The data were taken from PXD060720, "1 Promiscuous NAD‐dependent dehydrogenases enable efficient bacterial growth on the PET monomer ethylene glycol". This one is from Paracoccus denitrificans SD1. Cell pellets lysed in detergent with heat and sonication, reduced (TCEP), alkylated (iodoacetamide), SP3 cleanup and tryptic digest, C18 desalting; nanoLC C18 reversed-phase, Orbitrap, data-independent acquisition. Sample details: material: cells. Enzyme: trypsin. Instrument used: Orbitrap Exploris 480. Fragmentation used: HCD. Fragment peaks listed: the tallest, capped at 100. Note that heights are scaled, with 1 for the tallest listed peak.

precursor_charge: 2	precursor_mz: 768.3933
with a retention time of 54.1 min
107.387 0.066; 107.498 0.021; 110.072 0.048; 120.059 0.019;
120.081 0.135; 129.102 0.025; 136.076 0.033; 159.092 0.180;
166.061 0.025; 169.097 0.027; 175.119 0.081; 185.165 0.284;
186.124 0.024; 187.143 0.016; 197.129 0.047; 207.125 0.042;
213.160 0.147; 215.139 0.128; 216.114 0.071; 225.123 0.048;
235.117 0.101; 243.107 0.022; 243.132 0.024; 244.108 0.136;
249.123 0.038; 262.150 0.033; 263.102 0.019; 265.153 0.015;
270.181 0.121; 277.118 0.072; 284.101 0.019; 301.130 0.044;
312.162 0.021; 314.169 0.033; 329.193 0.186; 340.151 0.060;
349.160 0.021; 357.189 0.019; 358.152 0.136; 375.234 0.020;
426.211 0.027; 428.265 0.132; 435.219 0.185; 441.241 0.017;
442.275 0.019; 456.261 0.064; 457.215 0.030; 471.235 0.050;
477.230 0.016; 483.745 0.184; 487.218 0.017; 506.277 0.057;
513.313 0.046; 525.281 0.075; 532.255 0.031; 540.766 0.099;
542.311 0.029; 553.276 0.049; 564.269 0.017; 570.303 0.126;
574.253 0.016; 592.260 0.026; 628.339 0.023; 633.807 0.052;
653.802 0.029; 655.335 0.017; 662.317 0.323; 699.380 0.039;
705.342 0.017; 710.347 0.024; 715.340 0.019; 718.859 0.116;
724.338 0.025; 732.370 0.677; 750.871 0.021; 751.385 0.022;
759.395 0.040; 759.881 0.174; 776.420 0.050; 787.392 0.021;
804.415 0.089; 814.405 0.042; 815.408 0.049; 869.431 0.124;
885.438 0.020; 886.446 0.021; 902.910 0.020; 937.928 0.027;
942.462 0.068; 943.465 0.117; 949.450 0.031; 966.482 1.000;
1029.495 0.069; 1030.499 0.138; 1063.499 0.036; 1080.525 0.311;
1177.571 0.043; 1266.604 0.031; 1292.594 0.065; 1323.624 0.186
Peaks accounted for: 175.119 is y1 +R, 262.150 is y2 +S, 375.234 is y3 +L, 506.277 is y4 +M, 732.370 is y6 +PE, 869.431 is y7 +H, 435.219 is y7++, 966.482 is y8 +P, 483.745 is y8++, 1080.525 is y9 +N, 540.766 is y9++, 1266.604 is y10 +W, 633.807 is y10++, 1323.624 is y11 +G, 662.317 is y11++, 718.859 is y12++ +I, 213.160 is b2 +VI, 270.181 is b3 +G, 456.261 is b4 +W, 570.303 is b5 +N, 804.415 is b7 +PH, 715.340 is y6-NH3, 426.211 is y7-H2O++, 949.450 is y8-NH3, 1063.499 is y9-NH3, 532.255 is y9-NH3++, 653.802 is y11-NH3++, 710.347 is y12-NH3++, 553.276 is b5-NH3, 787.392 is b7-NH3, 185.165 is a2, 428.265 is a4, 542.311 is a5, 776.420 is a7, 759.395 is precursor-H2O++, 759.881 is precursor-NH3++, 207.125 is internal PH-CO, 216.114 is internal GW-CO, 235.117 is internal PH, 244.108 is internal GW, 301.130 is internal WN, 349.160 is internal NPH, 357.189 is internal IGW, 358.152 is internal GWN, 471.235 is internal IGWN, 705.342 is internal PHPEML, 110.072 is imm. H, 159.092 is imm. W
Possible peptides:
#1 VIGWNPHPEMLSR - 0.99
Modifications: none
Formula: C69H106N20O18S
Calculated mass: 1534.7715 Da
Matched intensity: 72%
Backbone bonds with an ion: 11 of 12
Observed mass: 1534.772 Da
Order not fixed by the main ion series: P8-E9
Further peaks fit a co-eluting peptide: EIDFSGADADALPGR, charge 2, m/z 767.36; its peaks: 243.132 is b2, 329.193 is y3, 442.275 is y4, 513.313 is y5, 592.260 is b5, 628.339 is y6, 699.380 is y7, 814.405 is y8, 885.438 is y9, 942.462 is y10, 1029.495 is y11